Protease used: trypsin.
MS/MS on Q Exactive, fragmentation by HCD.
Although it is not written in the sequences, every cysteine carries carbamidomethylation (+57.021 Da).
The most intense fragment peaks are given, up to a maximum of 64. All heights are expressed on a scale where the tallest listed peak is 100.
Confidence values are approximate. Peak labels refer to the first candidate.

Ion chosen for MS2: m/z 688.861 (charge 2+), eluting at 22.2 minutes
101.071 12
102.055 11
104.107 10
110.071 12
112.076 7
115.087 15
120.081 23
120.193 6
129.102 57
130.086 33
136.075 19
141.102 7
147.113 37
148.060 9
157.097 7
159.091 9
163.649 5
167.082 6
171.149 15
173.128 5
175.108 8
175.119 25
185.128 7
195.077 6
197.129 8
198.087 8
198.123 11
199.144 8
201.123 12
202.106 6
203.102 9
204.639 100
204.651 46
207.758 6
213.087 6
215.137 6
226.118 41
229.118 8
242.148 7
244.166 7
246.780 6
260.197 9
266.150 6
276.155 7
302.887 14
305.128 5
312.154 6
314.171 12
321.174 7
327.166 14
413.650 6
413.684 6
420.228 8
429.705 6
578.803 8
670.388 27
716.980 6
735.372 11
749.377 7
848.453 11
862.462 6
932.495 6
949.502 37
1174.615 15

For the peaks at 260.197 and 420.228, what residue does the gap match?
That is a gap of 160.031, so it matches cysteine (C) with carbamidomethylation (residue mass 160.031).

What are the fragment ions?
y1: 147.113
y2: 260.197
y3: 420.228
y6: 735.372
y7: 848.453
y8: 949.502
y10: 1174.615
b2: 203.102
y1-H2O: 129.102
y1-NH3: 130.086
y10-H2O++: 578.803
a2: 175.108
int. TPQ: 327.166
immonium Q: 101.071

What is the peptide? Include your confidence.
TTPQTLSN[+0.9840]LCLK
How sure: fairly high, 95%
Also possible: none close

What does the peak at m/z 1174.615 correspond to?
m/z 1174.615 is identified as y10, representing the last 10 residues (PQTLSNLCLK), charge 1+.

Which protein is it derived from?
Protein argonaute-2 (Ago2, Q8CJG0), residues 556 to 567.

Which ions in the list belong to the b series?
b2.